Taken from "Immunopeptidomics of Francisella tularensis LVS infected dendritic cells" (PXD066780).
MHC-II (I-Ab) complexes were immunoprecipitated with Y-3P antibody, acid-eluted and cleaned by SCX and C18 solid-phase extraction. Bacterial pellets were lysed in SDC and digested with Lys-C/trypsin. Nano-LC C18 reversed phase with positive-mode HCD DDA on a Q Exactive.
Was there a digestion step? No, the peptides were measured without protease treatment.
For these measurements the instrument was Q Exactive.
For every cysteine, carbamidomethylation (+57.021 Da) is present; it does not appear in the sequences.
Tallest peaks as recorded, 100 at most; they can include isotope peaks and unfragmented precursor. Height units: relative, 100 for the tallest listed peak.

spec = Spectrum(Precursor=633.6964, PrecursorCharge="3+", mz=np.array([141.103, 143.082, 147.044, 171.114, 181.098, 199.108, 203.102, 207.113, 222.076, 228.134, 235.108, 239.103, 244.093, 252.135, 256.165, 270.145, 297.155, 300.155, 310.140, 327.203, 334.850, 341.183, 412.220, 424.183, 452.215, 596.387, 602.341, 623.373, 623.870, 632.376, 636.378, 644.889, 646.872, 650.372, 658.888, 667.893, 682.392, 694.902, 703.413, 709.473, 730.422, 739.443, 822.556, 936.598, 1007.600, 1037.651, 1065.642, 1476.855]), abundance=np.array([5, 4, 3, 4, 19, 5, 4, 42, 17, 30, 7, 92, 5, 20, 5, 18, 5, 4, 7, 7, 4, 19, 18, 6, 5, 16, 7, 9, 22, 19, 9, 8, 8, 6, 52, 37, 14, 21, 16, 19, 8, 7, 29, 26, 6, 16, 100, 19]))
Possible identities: {"LNVLRIINEPTAAAIAYG": 0.99}
Mods: none; Monoisotopic mass: 1898.0625 Da; Backbone bonds with an ion: 12 of 17; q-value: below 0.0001; Observed mass: 1898.067 Da; Order taken from the database: L1-N2, L4-R5, P10-A12, Y17-G18
Fragment annotation: 239.103: y2 | 310.140: y3 | 228.134: b2 | 327.203: b3 | 596.387: b5 | 709.473: b6 | 822.556: b7 | 936.598: b8 | 1065.642: b9 | 667.893: b12^2+ | 703.413: b13^2+ | 1476.855: b14 | 623.373: b11-H2O^2+ | 658.888: b12-H2O^2+ | 694.902: b13-NH3^2+ | 730.422: b14-NH3^2+ | 1037.651: a9 | 143.082: internal AA | 171.114: internal PT-CO | 181.098: internal PT-H2O | 199.108: internal PT | 207.113: internal AY-CO | 235.108: internal AY | 244.093: internal NE | 252.135: internal PTA-H2O | 256.165: internal AAI | 270.145: internal PTA | 341.183: internal PTAA | 412.220: internal PTAAA